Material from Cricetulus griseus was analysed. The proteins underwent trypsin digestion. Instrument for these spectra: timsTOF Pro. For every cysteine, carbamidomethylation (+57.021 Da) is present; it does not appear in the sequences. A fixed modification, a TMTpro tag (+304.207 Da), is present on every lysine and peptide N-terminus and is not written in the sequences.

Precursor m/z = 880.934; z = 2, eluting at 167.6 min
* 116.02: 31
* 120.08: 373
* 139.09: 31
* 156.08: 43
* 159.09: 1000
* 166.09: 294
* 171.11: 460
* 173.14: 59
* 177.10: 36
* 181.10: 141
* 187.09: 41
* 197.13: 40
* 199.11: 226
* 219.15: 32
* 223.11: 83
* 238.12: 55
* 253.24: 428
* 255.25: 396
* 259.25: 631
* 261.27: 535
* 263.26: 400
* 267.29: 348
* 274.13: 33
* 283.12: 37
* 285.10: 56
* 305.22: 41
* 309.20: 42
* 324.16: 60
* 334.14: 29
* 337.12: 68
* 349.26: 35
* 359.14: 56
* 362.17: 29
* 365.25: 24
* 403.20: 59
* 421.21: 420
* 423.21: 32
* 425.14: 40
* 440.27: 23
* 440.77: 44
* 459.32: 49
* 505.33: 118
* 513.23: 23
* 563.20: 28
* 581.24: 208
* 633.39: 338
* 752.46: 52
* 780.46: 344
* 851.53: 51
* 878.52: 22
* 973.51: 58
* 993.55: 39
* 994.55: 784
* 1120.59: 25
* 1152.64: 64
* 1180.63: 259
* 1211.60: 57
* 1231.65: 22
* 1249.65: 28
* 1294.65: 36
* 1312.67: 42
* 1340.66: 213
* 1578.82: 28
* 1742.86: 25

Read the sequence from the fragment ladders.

The neutral mass is 1759.853 Da for the 2+ precursor at m/z 880.934.

y ions: C-terminus first, starting mass water plus a proton (19.018):
y1 166.09: +147.07 = F
y2 223.11: +57.02 = G
y3 324.16: +101.05 = T
y4 421.21: +97.05 = P
y5 581.24: +160.03 = C(+57.02)
The gap from the last y ion to the whole peptide (MH+) is 1179.62, which corresponds to residues not identified by this step

The b series is read from the N-terminus and starts from a proton (1.007):
b2 505.33: +504.32 = a gap that fits L/I + S, or T + V, after taking off the terminal +304.21 (order open)
b3 633.39: +128.06 = Q
b4 780.46: +147.07 = F
b6 994.55: +214.09 = a gap that fits D + V (order open)
b7 1180.63: +186.08 = W
b8 1340.66: +160.03 = C(+57.02)

Reading, N- to C-terminus: <504.32>QF<214.09>WCPTGF (unresolved stretches are given as masses).

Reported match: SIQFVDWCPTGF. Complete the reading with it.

[TMTpro]-SI weighs 504.323, for the gap of 504.32.
VD weighs 214.095, for the gap of 214.09.
Peptide mass: 1759.856 Da (calculated).

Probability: 99%
Assignments: 159.09 -> imm. W, 994.55 -> b6, 171.11 -> int PT-28, 421.21 -> y4, 120.08 -> imm. F, 780.46 -> b4, 633.39 -> b3, 166.09 -> y1, 1180.63 -> b7, 199.11 -> int PT, 1340.66 -> b8, 581.24 -> y5, 181.10 -> int PT-18, 505.33 -> b2, 223.11 -> y2, 1152.64 -> a7, 324.16 -> y3, 403.20 -> y4-18, 752.46 -> a4, 1312.67 -> a8